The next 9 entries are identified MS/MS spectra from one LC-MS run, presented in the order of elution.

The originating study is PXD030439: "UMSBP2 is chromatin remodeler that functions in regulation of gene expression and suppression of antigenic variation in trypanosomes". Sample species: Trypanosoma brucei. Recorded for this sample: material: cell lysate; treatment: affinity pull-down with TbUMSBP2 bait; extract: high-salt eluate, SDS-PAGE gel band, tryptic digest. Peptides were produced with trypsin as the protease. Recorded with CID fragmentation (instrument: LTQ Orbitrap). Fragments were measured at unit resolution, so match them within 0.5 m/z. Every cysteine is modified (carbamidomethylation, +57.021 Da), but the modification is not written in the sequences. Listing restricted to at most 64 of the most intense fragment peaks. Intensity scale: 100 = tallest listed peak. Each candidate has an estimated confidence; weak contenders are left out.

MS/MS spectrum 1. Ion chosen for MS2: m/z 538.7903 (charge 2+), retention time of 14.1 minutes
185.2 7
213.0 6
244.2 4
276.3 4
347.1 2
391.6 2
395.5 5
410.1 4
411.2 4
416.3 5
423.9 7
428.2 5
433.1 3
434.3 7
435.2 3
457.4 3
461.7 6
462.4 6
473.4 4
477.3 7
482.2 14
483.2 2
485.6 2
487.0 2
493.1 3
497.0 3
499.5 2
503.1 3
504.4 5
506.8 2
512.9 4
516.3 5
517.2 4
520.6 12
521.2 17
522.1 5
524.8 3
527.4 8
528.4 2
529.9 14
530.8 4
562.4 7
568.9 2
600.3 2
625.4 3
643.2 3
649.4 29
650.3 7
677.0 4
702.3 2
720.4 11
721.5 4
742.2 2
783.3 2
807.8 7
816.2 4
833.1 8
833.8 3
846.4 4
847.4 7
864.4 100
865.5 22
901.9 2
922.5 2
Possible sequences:
1) IVGSASQSATR - 99%
Chemical formula: C43H77N15O17 | Species: Trypanosoma brucei
Fragment matches: 276.3 = y2; 347.1 = y3; 434.3 = y4; 562.4 = y5; 649.4 = y6; 720.4 = y7; 864.4 = y9; 482.2 = y10++; 428.2 = b5; 416.3 = y4-H2O; 846.4 = y9-H2O; 625.4 = b7-H2O; 185.2 = a2; 529.9 = p-H2O++; 650.3 = y6 iso1; 721.5 = y7 iso1; 865.5 = y9 iso1

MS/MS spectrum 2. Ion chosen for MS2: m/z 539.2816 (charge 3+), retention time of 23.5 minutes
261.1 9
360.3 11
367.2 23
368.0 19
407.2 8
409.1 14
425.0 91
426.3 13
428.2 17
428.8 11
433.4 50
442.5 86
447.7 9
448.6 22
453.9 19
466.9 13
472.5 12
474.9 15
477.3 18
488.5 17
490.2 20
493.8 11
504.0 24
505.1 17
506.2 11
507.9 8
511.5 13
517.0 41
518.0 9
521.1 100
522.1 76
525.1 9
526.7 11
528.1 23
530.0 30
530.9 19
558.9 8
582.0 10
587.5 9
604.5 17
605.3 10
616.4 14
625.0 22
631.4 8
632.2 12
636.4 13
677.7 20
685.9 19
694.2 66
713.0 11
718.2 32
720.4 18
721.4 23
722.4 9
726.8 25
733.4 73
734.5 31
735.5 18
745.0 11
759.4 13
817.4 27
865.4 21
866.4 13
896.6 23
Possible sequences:
1) (pyro)-QQQHSKYPNLYVK - 99%
Chemical formula: C74H110N20O21 | Species: Trypanosoma brucei
Fragment matches: 409.1 = y3; 636.4 = y5; 733.4 = y6; 367.2 = y6++; 896.6 = y7; 625.0 = y10++; 720.4 = b6; 442.5 = b7++; 604.5 = b10++; 685.9 = b11++; 433.4 = b7-H2O++; 734.5 = y6 iso1

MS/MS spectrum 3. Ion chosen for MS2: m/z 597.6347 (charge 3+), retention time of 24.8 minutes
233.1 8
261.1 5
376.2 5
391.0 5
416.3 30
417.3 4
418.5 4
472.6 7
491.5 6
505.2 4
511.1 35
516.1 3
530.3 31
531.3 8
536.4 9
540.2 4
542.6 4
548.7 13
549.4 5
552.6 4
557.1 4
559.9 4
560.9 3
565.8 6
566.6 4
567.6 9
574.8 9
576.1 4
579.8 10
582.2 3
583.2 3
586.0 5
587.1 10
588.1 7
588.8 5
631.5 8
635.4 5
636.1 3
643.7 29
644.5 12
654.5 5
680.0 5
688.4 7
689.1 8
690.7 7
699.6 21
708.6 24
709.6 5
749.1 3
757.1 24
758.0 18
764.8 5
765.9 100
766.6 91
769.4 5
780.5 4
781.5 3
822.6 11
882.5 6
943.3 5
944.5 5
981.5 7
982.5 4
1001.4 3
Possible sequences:
1) FLDENTKYHLNPSGR - 99%
Chemical formula: C79H119N23O25
Fragment matches: 416.3 = y4; 530.3 = y5; 391.0 = y7++; 536.4 = y9++; 587.1 = y10++; 708.6 = y12++; 765.9 = y13++; 511.1 = y13+++; 822.6 = y14++; 548.7 = y14+++; 376.2 = b3; 574.8 = b9++; 631.5 = b10++; 688.4 = b11++; 699.6 = y12-H2O++; 757.1 = y13-H2O++; 643.7 = y6 or y11++; 417.3 = y4 iso1; 531.3 = y5 iso1

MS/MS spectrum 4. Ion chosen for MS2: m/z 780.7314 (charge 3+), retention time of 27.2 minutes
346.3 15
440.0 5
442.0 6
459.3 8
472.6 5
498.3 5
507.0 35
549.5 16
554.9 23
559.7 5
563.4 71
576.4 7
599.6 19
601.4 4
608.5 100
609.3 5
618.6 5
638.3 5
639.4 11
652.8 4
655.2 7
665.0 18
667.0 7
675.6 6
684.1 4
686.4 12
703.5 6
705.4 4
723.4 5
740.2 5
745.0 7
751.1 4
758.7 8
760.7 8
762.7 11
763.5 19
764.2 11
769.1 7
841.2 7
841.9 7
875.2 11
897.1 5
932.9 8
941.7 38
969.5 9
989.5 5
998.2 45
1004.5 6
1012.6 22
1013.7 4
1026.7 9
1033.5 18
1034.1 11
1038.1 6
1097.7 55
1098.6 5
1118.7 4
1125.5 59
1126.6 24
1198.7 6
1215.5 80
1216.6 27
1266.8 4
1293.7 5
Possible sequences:
1) VNNNKEEALLPSGGEEEALAQK - 99%
Chemical formula: C98H162N28O38 | Species: Trypanosoma brucei
Fragment matches: 346.3 = y3; 459.3 = y4; 1118.7 = y11; 559.7 = y11++; 1215.5 = y12; 608.5 = y12++; 665.0 = y13++; 1012.6 = b9; 507.0 = b9++; 1125.5 = b10; 563.4 = b10++; 655.2 = b12++; 684.1 = b13++; 941.7 = b18++; 998.2 = b19++; 1033.5 = b20++; 1097.7 = b21++; 599.6 = y12-H2O++ or y12-NH3++; 932.9 = b18-NH3++ or b18-H2O++; 1013.7 = b9 iso1; 1126.6 = b10 iso1; 1216.6 = y12 iso1

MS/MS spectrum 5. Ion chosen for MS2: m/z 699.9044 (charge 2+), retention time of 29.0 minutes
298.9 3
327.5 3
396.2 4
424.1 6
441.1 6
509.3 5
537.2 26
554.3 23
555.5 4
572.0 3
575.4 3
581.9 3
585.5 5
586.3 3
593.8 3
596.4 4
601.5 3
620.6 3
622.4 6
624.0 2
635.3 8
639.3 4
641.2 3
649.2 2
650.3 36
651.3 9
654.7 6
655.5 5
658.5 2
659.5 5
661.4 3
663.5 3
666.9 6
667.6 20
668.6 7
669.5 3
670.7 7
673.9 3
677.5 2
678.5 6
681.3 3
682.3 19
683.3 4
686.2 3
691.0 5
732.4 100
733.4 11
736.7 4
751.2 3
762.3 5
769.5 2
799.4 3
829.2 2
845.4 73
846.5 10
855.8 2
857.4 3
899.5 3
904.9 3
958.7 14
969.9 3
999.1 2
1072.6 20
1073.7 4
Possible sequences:
1) AAALNIIPSTTGAAK - 90%
Chemical formula: C61H107N17O20 | Species: Trypanosoma brucei
Fragment matches: 635.3 = y7; 732.4 = y8; 845.4 = y9; 958.7 = y10; 1072.6 = y11; 441.1 = b5; 554.3 = b6; 667.6 = b7; 424.1 = b5-NH3; 537.2 = b6-NH3; 650.3 = b7-NH3; 555.5 = b6 iso1; 651.3 = b7-NH3 iso1; 668.6 = b7 iso1; 733.4 = y8 iso1; 846.5 = y9 iso1; 1073.7 = y11 iso1

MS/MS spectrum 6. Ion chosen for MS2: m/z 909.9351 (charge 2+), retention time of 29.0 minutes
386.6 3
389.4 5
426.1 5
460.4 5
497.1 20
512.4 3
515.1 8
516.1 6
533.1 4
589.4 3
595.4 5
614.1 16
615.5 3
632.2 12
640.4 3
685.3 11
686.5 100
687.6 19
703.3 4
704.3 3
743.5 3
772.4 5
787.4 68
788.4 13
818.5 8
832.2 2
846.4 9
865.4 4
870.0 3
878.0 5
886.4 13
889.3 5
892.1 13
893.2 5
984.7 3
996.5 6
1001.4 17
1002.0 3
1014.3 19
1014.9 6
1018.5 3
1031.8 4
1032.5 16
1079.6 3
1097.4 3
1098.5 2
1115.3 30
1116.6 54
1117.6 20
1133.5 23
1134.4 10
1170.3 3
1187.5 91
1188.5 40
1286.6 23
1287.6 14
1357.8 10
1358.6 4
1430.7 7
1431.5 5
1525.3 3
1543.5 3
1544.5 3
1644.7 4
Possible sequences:
1) ECATAVADDVTPEALTR - 99%
Chemical formula: C74H123N21O30S | Species: Trypanosoma brucei
Fragment matches: 389.4 = y3; 589.4 = y5; 686.5 = y6; 787.4 = y7; 886.4 = y8; 1001.4 = y9; 1116.6 = y10; 1187.5 = y11; 1286.6 = y12; 1357.8 = y13; 533.1 = b5; 632.2 = b6; 703.3 = b7; 818.5 = b8; 1032.5 = b10; 1133.5 = b11; 1644.7 = b16; 515.1 = b5-H2O; 685.3 = b7-H2O; 1014.3 = b10-H2O; 687.6 = y6 iso1; 788.4 = y7 iso1; 1117.6 = y10 iso1; 1134.4 = b11 iso1; 1188.5 = y11 iso1; 1287.6 = y12 iso1; 1358.6 = y13 iso1

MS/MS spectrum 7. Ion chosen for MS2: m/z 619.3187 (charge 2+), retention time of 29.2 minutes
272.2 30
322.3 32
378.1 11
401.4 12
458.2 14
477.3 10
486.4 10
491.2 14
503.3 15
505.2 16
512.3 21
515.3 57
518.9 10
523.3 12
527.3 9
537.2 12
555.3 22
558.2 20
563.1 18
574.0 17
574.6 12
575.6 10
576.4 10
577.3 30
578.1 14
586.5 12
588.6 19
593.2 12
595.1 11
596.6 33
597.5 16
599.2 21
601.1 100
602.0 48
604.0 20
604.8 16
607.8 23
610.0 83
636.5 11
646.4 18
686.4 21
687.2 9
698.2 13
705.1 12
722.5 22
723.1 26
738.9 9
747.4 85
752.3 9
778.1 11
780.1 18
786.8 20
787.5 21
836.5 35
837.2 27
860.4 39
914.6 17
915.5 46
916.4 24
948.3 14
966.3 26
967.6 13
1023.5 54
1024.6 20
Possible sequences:
1) TLYITMGGEPR - 99%
Chemical formula: C54H88N14O17S | Species: Trypanosoma brucei
Fragment matches: 272.2 = y2; 458.2 = y4; 515.3 = y5; 646.4 = y6; 747.4 = y7; 860.4 = y8; 1023.5 = y9; 512.3 = y9++; 378.1 = b3; 491.2 = b4; 837.2 = b8; 966.3 = b9; 610.0 = p-H2O++; 1024.6 = y9 iso1

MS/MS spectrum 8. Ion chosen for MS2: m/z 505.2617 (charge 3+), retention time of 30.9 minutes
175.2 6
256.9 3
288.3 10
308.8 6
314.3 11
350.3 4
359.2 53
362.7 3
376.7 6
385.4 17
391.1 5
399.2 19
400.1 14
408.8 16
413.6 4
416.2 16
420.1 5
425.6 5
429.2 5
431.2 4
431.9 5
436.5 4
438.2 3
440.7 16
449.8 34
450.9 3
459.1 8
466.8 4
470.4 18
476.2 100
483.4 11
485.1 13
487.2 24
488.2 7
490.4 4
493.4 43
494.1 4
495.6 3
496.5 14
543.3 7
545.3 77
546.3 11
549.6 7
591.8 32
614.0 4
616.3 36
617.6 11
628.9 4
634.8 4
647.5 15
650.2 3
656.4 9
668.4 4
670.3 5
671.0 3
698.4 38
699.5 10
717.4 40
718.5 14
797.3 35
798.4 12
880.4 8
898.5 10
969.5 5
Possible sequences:
1) SPEPTWVTAEQLR - 99%
Chemical formula: C67H104N18O22 | Species: Trypanosoma brucei
Fragment matches: 175.2 = y1; 288.3 = y2; 416.2 = y3; 545.3 = y4; 616.3 = y5; 308.8 = y5++; 717.4 = y6; 359.2 = y6++; 408.8 = y7++; 698.4 = b6; 797.3 = b7; 898.5 = b8; 449.8 = b8++; 969.5 = b9; 485.1 = b9++; 591.8 = y10-H2O++; 656.4 = y11-H2O++; 880.4 = b8-H2O; 440.7 = b8-H2O++; 476.2 = b9-H2O++; 399.2 = b7++ or y3-NH3; 546.3 = y4 iso1; 699.5 = b6 iso1; 718.5 = y6 iso1; 798.4 = b7 iso1

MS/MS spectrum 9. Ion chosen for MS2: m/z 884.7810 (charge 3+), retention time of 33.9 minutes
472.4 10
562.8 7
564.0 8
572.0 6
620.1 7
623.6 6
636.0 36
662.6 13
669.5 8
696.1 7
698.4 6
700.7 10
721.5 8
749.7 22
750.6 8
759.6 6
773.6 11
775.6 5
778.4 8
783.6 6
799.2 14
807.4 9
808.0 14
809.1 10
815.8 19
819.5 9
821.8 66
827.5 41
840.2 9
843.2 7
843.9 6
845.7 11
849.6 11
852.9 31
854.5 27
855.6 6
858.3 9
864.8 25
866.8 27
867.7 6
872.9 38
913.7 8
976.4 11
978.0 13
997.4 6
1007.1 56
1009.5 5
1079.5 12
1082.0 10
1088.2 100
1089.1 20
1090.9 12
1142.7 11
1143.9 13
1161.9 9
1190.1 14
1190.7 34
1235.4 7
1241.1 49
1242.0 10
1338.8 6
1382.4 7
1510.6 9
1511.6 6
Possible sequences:
1) TATGFYGEVLDVEKPAEASNTPSLR - 99%
Chemical formula: C116H182N30O41 | Species: Trypanosoma brucei
Fragment matches: 472.4 = y4; 1142.7 = y11; 572.0 = y11++; 636.0 = y12++; 700.7 = y13++; 749.7 = y14++; 807.4 = y15++; 913.7 = y17++; 978.0 = y18++; 1088.2 = y20++; 1161.9 = y21++; 1190.1 = y22++; 1241.1 = y23++; 698.4 = b7; 1510.6 = b14; 840.2 = b16++; 1090.9 = b21++; 669.5 = y6-H2O; 1082.0 = b21-H2O++; 827.5 = b8 or y23+++; 1511.6 = b14 iso1